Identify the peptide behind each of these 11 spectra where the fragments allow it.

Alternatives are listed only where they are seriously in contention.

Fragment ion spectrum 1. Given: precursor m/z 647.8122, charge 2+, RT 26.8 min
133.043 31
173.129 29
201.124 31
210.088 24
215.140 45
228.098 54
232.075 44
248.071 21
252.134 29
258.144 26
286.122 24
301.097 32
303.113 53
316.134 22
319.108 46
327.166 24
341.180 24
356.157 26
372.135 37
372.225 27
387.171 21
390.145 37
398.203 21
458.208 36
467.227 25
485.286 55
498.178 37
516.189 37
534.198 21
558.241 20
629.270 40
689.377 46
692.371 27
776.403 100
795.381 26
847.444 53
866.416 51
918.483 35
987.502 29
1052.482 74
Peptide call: LEGEACGVYTPR
How sure: highly likely, 85%
Chemical formula: C55H87N15O19S | Protein: Insulin-like growth factor-binding protein 2 (IGFBP2, P18065) | Species: Homo sapiens
Marked peaks: 215.140 [a2], 692.371 [y6], 795.381 [y7], 866.416 [y8], 1052.482 [y10]

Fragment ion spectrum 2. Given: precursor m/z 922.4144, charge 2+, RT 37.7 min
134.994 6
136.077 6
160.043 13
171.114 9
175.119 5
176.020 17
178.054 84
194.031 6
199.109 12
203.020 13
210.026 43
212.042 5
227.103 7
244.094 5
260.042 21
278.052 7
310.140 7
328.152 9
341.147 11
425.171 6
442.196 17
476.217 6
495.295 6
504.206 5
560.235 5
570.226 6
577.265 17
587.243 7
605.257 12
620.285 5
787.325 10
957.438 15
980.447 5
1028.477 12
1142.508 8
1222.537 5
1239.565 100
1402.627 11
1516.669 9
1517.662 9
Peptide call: TPENYPNAGLTMNYCR
How sure: almost certain, 99%
Chemical formula: C78H118N22O26S2 | Protein: Plasminogen (PLG, P00747) | Species: Homo sapiens
Marked peaks: 136.077 [imm. Y], 171.114 [a2], 175.119 [y1], 199.109 [b2], 227.103 [int. PE], 244.094 [int. EN], 310.140 [b3-H2O], 328.152 [b3], 341.147 [int. PEN], 425.171 [b4-NH3], 442.196 [b4], 577.265 [a5], 587.243 [b5-H2O], 605.257 [b5], 620.285 [y11++], 787.325 [y6], 957.438 [y8], 1028.477 [y9], 1142.508 [y10], 1222.537 [y11-NH3], 1239.565 [y11], 1402.627 [y12], 1516.669 [y13], 1517.662 [y13 isotope]

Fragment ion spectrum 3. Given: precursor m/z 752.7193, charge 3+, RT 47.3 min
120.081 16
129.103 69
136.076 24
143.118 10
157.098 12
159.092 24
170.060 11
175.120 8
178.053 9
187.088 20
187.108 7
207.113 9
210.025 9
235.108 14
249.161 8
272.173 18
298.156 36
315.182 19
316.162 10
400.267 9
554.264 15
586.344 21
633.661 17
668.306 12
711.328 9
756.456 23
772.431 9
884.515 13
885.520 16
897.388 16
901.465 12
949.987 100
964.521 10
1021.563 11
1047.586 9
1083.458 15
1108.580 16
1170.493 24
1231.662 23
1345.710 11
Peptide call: WK[+43.0058]PPMIDNPSYQGIWKPR
How sure: about even, 45%
Other contenders: [+43.0058]-WKPPMIDNPSYQGIWKPR, about even, 40%
The fragments leave the site open.
Protein: Calnexin (CANX, P27824) | Species: Homo sapiens
Marked peaks, taking the likeliest candidate: 136.076 [imm. Y], 159.092 [imm. W], 175.120 [y1], 272.173 [y2], 315.182 [int. WK], 400.267 [y3], 554.264 [int. PPMID], 586.344 [y4], 633.661 [y16+++], 668.306 [int. PPMIDN], 756.456 [y6], 884.515 [y7], 901.465 [y15++], 949.987 [y16++], 1047.586 [y8], 1231.662 [y10], 1345.710 [y11]

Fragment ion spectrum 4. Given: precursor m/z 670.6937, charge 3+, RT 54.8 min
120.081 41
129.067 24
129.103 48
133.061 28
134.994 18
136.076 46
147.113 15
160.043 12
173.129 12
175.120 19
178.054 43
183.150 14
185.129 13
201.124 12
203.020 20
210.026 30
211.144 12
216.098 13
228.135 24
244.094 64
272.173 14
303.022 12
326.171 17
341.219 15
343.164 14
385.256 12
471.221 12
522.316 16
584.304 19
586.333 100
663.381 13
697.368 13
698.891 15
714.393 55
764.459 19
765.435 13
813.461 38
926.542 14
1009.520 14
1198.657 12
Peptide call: TEQAALAAVDYINKHLPR
How sure: highly likely, 90%
Chemical formula: C89H144N26O27 | Protein: Alpha-2-HS-glycoprotein (AHSG, P12763) | Species: Bos taurus
Marked peaks: 136.076 [imm. Y], 175.120 [y1], 272.173 [y2], 385.256 [y3], 522.316 [y4], 698.891 [y12++], 764.459 [y6]

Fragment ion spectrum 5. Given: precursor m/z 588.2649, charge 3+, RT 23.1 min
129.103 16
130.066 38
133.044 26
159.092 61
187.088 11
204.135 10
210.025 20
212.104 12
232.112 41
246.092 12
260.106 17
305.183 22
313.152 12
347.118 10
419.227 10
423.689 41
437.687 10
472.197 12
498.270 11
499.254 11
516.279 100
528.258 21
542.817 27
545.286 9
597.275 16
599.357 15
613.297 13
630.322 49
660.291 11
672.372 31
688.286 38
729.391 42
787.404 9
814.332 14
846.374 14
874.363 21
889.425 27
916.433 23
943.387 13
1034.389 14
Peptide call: GQRGEC[+57.0215]WC[+57.0215]VNPNTGK
How sure: almost certain, 99%
Chemical formula: C71H111N25O24S2 | Protein: Insulin-like growth factor-binding protein 2 (IGFBP2, P18065) | Species: Homo sapiens
Marked peaks: 129.103 [y1-H2O], 133.044 [imm. C(cam)], 159.092 [imm. W], 204.135 [y2], 212.104 [int. NP], 232.112 [int. C[+57.0215]V-CO], 260.106 [int. C[+57.0215]V], 305.183 [y3], 313.152 [int. PNT], 347.118 [int. C[+57.0215]W], 419.227 [y4], 437.687 [b7++], 498.270 [y5-H2O], 499.254 [y5-NH3], 516.279 [y5], 528.258 [b5], 613.297 [y6-NH3], 630.322 [y6], 660.291 [a6], 688.286 [b6], 729.391 [y7], 846.374 [a7], 874.363 [b7], 889.425 [y8], 1034.389 [b8]

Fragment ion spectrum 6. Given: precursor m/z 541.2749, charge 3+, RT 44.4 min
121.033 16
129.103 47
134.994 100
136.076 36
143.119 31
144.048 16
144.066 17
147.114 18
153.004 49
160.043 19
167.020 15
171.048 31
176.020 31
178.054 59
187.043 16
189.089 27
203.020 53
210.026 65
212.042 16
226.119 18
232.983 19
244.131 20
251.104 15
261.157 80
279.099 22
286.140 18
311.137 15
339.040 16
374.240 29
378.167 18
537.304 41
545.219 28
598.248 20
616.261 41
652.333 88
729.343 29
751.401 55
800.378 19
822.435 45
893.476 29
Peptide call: DTEQAALAAVDYINK
How sure: almost certain, 99%
Chemical formula: C70H112N18O26 | Protein: Alpha-2-HS-glycoprotein (AHSG, P12763) | Species: Bos taurus
Marked peaks: 129.103 [y1-H2O], 136.076 [imm. Y], 147.114 [y1], 189.089 [a2], 244.131 [y2-NH3], 251.104 [int. DY-CO], 261.157 [y2], 279.099 [int. DY], 286.140 [int. AVD], 374.240 [y3], 378.167 [int. VDY], 537.304 [y4], 545.219 [b5], 598.248 [b6-H2O], 616.261 [b6], 652.333 [y5], 729.343 [b7], 751.401 [y6], 800.378 [b8], 822.435 [y7], 893.476 [y8]

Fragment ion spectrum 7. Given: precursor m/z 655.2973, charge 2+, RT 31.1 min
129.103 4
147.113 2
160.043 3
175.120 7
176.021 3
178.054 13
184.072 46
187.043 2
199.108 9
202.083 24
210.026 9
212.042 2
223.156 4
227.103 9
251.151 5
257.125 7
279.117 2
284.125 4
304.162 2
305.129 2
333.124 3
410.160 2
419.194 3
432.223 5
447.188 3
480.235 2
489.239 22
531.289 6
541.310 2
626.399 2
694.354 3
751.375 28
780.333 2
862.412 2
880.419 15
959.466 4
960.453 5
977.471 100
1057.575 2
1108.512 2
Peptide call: [+43.0058]-SAMPEGYVQER
How sure: highly likely, 90%
Chemical formula: C54H84N16O20S | Protein: Green fluorescent protein (GFP, P42212) | Species: Aequorea victoria
Marked peaks: 175.120 [y1], 184.072 [b2-H2O], 199.108 [int. PE-CO], 202.083 [b2], 227.103 [int. PE], 284.125 [int. PEG], 304.162 [y2], 305.129 [a3], 333.124 [b3], 432.223 [y3], 447.188 [int. PEGY], 480.235 [y8-H2O++], 489.239 [y8++], 531.289 [y4], 694.354 [y5], 751.375 [y6], 862.412 [y7-H2O], 880.419 [y7], 959.466 [y8-H2O], 960.453 [y8-NH3], 977.471 [y8], 1108.512 [y9]

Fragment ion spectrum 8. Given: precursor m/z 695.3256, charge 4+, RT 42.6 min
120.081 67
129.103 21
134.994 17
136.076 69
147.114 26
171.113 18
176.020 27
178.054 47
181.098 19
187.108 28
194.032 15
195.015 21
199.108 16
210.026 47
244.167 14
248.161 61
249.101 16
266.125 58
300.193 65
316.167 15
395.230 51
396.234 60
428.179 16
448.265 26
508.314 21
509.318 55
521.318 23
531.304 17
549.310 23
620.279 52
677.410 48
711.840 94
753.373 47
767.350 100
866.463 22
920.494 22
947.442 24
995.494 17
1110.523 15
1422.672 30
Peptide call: HQPQEFPTYVEPTNDEICEAFRK
How sure: highly likely, 90%
Chemical formula: C123H180N32O40S
Marked peaks: 120.081 [imm. F], 129.103 [y1-H2O], 136.076 [imm. Y], 147.114 [y1], 171.113 [int. PT-CO], 181.098 [int. PT-H2O], 199.108 [int. PT], 249.101 [b2-NH3], 266.125 [b2], 428.179 [int. PTND], 521.318 [y4], 620.279 [b5], 711.840 [y12++], 753.373 [y6], 767.350 [b6], 866.463 [y7], 947.442 [b8-H2O], 995.494 [y8], 1110.523 [y9], 1422.672 [y12]

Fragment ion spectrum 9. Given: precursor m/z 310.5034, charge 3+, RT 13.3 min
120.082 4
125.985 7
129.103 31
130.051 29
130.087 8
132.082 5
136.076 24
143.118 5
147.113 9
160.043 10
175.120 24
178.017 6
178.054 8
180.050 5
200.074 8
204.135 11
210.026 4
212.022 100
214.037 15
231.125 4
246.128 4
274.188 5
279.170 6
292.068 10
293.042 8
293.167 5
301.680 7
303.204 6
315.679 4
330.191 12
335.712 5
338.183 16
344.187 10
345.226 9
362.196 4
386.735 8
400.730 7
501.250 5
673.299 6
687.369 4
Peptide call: ELDVKSQ[-17.0265]K
How sure: less likely, 35%
Marked peaks: 129.103 [y1-H2O], 130.087 [y1-NH3], 147.113 [y1], 293.167 [b5++], 344.187 [y6++], 400.730 [y7++], 687.369 [y6]

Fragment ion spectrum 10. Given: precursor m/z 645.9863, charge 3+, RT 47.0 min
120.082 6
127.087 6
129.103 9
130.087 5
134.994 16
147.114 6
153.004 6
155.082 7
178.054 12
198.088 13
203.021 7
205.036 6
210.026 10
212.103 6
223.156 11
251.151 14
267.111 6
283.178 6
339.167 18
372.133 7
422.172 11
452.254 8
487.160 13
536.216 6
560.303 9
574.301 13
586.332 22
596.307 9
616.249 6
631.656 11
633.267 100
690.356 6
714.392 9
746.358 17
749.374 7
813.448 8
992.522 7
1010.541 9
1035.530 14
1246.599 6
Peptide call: [+43.0058]-GPLEHLYSLHIPNC[+57.0215]DK
How sure: less likely, 35%
Marked peaks: 129.103 [y1-H2O], 130.087 [y1-NH3], 147.114 [y1], 198.088 [b2], 212.103 [int. PN], 223.156 [int. HL-CO], 251.151 [int. HL], 267.111 [int. EH], 283.178 [a3], 372.133 [int. PNC[+57.0215]], 422.172 [y3], 487.160 [int. PNC[+57.0215]D], 536.216 [y4], 616.249 [y5-NH3], 633.267 [y5], 690.356 [b6], 746.358 [y6], 749.374 [b13-NH3++], 1035.530 [b9-H2O], 1246.599 [y10]

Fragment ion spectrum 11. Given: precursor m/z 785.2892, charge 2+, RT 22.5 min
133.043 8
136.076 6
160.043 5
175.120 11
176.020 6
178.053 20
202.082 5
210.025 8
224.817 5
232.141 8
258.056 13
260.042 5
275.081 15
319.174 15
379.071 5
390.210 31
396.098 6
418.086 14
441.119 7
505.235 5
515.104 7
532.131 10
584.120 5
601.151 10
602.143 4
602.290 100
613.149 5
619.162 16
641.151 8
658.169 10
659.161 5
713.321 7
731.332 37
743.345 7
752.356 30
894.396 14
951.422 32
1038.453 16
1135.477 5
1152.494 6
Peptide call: C[+57.0215]N[-17.0265]C[+57.0215]NSGYEPDASGR
How sure: about even, 45%
Other contenders: C[+57.0215]NC[+57.0215]N[-17.0265]SGYEPDASGR, less likely, 30%
The fragments leave the site open.
Marked peaks, taking the likeliest candidate: 133.043 [a1], 136.076 [imm. Y], 175.120 [y1], 202.082 [int. NS], 232.141 [y2], 258.056 [b2], 275.081 [int. C[+57.0215]N], 319.174 [y3], 390.210 [y4], 418.086 [b3], 505.235 [y5], 515.104 [b4-NH3], 532.131 [b4], 601.151 [b5-H2O], 602.290 [y6], 619.162 [b5], 658.169 [b6-H2O], 659.161 [b6-NH3], 713.321 [y7-H2O], 731.332 [y7], 894.396 [y8], 951.422 [y9], 1038.453 [y10], 1135.477 [y11-NH3], 1152.494 [y11]

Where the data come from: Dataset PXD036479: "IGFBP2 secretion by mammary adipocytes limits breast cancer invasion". Species of origin: Homo sapiens. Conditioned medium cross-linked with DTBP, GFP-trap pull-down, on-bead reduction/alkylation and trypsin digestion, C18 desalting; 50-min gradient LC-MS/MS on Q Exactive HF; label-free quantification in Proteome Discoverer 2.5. Conditions of this sample: material: conditioned medium; extract: GFP-trap immunoprecipitation after DTBP cross-linking. Cleavage enzyme: trypsin. Instrument: Q Exactive HF (fragmentation by HCD).